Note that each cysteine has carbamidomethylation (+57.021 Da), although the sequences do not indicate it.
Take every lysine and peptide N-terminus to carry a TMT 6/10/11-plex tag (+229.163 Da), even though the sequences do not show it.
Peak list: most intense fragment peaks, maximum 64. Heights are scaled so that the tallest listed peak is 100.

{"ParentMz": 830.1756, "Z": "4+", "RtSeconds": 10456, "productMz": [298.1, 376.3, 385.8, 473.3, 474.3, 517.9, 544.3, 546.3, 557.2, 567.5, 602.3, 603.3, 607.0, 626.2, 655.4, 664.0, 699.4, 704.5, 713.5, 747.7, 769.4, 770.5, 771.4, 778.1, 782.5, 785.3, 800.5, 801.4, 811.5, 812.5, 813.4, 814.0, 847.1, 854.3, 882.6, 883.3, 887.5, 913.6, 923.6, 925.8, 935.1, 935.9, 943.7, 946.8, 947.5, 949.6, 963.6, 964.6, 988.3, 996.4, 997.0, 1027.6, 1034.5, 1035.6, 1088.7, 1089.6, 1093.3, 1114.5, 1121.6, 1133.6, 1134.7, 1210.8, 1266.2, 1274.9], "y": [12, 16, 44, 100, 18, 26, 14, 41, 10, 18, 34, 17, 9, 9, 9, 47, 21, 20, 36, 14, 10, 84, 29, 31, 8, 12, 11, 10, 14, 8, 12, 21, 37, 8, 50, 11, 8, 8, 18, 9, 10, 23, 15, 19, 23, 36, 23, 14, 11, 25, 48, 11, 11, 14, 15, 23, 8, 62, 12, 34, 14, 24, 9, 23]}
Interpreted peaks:
* 376.3 = y1 +K
* 473.3 = y2 +P
* 544.3 = y3 +A
* 770.5 = y5 +PE
* 385.8 = y5++
* 1027.6 = y7 +EQ
* 607.0 = y9++ +AN
* 664.0 = y10++ +N
* 713.5 = y11++ +V
* 778.1 = y12++ +E
* 813.4 = y13++ +A
* 913.6 = y15++ +EA
* 1035.6 = y17++ +DE
* 1093.3 = y18++ +D
* 699.4 = b5
* 800.5 = b6 +T
* 963.6 = b7 +Y
* 1034.5 = b8 +A
* 1133.6 = b9 +V
* 811.5 = b13++
* 847.1 = b14++ +A
* 882.6 = b15++ +A
* 996.4 = b17++ +EV
* 1210.8 = b21++
* 1274.9 = b22++ +Q
* 655.4 = y4-H2O
* 782.5 = b6-H2O
* 474.3 = y2 M+1
* 771.4 = y5 M+1
* 964.6 = b7 M+1
* 1134.7 = b9 M+1
Proposed peptides:
1) VLSAVTYAVDDEEAAEVNANEQPEAPK, probability 0.99
Backbone bonds with an ion: 19 of 26
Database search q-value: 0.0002
Source protein: Consortin (CNST, Q6PJW8)
Measured neutral mass: 3316.673 Da

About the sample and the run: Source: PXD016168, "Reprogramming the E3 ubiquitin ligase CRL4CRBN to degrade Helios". The sample was sourced from Homo sapiens. Peptides were generated by digestion with trypsin. Mass spectrometer Orbitrap Fusion Lumos, fragmentation CID. Low-resolution MS/MS; allow 0.5 m/z on fragment masses.